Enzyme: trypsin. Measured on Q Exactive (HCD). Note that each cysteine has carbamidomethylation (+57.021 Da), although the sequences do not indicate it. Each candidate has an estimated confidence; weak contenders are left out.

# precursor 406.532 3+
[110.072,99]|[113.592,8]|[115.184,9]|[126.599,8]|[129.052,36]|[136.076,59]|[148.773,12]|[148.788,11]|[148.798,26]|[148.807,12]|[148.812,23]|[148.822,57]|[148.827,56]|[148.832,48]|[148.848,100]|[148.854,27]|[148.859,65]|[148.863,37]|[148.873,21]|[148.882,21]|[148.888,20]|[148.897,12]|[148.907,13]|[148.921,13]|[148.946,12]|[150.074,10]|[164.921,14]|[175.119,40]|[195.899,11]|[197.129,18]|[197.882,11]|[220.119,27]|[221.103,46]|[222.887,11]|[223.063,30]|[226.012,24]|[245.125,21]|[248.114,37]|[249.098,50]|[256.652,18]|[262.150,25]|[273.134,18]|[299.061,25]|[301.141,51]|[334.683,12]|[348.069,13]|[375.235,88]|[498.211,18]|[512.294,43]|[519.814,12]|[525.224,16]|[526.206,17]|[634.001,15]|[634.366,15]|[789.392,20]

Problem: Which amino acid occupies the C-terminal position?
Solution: Arginine, R.

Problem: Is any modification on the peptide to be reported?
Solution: Negative.

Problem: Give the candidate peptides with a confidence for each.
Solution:
  QHYNYHLSR, 99%

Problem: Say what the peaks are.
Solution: 110.07 immonium H, 136.08 immonium Y, 175.12 y1, 245.13 y2-NH3, 248.11 b2-H2O, 249.10 b2-NH3, 256.65 y4^2+, 262.15 y2, 375.24 y3, 512.29 y4, 525.22 b4-H2O, 526.21 b4-NH3, 789.39 y6

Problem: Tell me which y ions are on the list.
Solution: y1, y2, y3, y4 and y6.

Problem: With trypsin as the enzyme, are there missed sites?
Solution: None present.

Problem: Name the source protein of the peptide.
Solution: Uncharacterized protein (BJF96_g5163, A0A2J8C3F8), residues 372 to 380; the same sequence is also encoded elsewhere (other genes: 1).

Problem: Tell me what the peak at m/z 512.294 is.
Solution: Ion y4 is the peak at m/z 512.294: the last 4 residues (HLSR), charge 1+.